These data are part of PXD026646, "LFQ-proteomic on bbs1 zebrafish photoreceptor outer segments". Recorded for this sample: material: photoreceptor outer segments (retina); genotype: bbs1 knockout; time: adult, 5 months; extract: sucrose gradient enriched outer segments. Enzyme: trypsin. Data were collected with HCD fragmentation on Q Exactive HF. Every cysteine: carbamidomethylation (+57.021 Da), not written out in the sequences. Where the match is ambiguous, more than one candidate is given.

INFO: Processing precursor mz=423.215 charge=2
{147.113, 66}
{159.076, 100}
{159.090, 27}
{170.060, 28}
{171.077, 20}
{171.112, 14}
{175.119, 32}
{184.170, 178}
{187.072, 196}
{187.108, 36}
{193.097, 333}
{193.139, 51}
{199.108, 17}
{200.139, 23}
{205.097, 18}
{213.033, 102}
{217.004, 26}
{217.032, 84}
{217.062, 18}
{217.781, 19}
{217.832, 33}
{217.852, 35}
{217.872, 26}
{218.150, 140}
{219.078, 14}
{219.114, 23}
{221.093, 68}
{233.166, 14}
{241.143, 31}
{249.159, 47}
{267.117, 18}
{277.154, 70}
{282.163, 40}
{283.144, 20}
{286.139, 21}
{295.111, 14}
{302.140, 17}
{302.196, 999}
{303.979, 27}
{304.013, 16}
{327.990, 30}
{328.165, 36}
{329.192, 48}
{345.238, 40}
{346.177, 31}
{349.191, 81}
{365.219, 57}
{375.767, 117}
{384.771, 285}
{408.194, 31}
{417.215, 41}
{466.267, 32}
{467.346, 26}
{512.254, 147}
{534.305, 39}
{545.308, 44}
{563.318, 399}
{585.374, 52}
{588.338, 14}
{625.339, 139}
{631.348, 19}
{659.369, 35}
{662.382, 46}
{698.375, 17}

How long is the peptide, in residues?
Residue count: 7.

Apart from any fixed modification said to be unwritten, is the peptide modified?
No reportable modification.

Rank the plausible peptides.
1. GYIYMAK, 0.98

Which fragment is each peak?
147.113 y1 | 193.097 a2 | 200.139 y2-18 | 218.150 y2 | 221.093 b2 | 349.191 y3 | 408.194 int(IYM) | 512.254 y4 | 625.339 y5